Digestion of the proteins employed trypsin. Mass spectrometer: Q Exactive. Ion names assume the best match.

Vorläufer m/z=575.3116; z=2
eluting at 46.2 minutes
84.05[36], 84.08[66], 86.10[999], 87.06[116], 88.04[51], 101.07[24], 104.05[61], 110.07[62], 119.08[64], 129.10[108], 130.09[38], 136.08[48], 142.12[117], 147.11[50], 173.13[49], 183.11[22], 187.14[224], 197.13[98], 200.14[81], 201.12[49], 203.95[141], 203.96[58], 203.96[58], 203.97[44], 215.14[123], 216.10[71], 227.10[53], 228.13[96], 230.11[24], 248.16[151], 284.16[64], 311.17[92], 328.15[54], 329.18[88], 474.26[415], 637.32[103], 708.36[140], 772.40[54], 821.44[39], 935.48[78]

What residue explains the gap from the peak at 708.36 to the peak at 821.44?
The residue matching the gap of 113.08 is leucine or isoleucine (L/I), residue mass 113.08.

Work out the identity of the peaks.
- 147.11: y(1) +K
- 248.16: y(2) +T
- 474.26: y(4) +PE
- 637.32: y(5) +Y
- 708.36: y(6) +A
- 821.44: y(7) +L
- 935.48: y(8) +N
- 215.14: b(2) +IT
- 329.18: b(3) +N
- 129.10: y(1)-H2O
- 130.09: y(1)-NH3
- 197.13: b(2)-H2O
- 311.17: b(3)-H2O
- 187.14: a(2)
- 200.14: internal NL-CO
- 216.10: internal TN
- 227.10: internal PE
- 228.13: internal NL
- 328.15: internal PET
- 84.05: immonium E-H2O
- 84.08: immonium K-NH3
- 86.10: immonium L/I
- 87.06: immonium N
- 136.08: immonium Y

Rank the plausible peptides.
ITNLAYPETK (near certain)

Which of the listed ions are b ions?
b2 and b3.

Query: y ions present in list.
y1, y2, y4, y5, y6, y7 and y8.

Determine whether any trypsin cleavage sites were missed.
None.

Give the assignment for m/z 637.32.
m/z 637.32 corresponds to y(5), i.e. the last 5 residues (YPETK), charge 1+.